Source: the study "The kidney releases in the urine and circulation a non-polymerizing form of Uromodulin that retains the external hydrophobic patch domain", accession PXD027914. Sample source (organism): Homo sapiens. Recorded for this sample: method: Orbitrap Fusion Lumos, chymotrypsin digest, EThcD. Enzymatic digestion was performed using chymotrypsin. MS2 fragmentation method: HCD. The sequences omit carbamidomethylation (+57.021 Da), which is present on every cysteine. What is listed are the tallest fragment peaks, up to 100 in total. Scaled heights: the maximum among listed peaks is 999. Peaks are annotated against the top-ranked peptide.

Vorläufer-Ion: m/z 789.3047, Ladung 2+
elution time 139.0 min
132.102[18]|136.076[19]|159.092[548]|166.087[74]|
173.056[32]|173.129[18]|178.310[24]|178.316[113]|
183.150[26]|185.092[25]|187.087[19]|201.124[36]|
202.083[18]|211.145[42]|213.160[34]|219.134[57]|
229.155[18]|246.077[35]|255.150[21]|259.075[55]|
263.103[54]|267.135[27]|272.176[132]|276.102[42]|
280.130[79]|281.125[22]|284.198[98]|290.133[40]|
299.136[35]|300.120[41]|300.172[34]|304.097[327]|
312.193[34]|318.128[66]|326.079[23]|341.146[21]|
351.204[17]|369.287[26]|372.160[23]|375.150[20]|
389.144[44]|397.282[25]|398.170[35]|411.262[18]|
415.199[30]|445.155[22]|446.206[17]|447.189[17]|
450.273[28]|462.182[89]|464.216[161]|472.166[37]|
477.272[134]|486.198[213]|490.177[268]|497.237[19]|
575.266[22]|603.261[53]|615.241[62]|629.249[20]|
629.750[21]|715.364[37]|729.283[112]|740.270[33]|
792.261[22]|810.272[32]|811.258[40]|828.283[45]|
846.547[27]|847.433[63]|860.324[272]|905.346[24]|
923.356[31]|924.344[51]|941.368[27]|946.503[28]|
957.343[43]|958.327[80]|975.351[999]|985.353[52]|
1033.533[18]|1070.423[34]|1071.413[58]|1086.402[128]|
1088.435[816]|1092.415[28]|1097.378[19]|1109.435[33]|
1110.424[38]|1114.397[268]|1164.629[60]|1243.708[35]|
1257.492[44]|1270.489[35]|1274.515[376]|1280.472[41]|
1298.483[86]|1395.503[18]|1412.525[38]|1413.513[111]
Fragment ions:
m/z 159.092: immonium W
m/z 166.087: y1
m/z 173.056: b2
m/z 185.092: PS internal
m/z 202.083: SN internal
m/z 263.103: y2-17
m/z 272.176: WI-28 internal
m/z 276.102: a3
m/z 280.130: y2
m/z 281.125: PSN-18 internal
m/z 290.133: MW-28 internal
m/z 299.136: PSN internal
m/z 300.172: WI internal
m/z 304.097: b3
m/z 318.128: MW internal
m/z 375.150: GMW internal
m/z 415.199: WID internal
m/z 446.206: y4-18
m/z 447.189: y4-17
m/z 462.182: a4
m/z 464.216: y4
m/z 472.166: b4-18
m/z 490.177: b4
m/z 575.266: a5
m/z 603.261: b5
m/z 615.241: y5
m/z 729.283: y6
m/z 860.324: y7
m/z 957.343: y8-18
m/z 958.327: y8-17
m/z 975.351: y8
m/z 1070.423: y9-18
m/z 1071.413: y9-17
m/z 1086.402: a9
m/z 1088.435: y9
m/z 1097.378: b9-17
m/z 1114.397: b9
m/z 1257.492: y10-17
m/z 1270.489: a11
m/z 1274.515: y10
m/z 1280.472: b11-18
m/z 1298.483: b11
m/z 1395.503: b12-17
m/z 1412.525: b12
Possible identities:
#1 DGMWIDMNEPSNF, carrying a sodium ion in place of a proton (+21.982 Da) at an undetermined site (very likely, 90%)
Source protein: Lysosomal alpha-glucosidase (GAA, P10253); Measured neutral mass: 1576.595 Da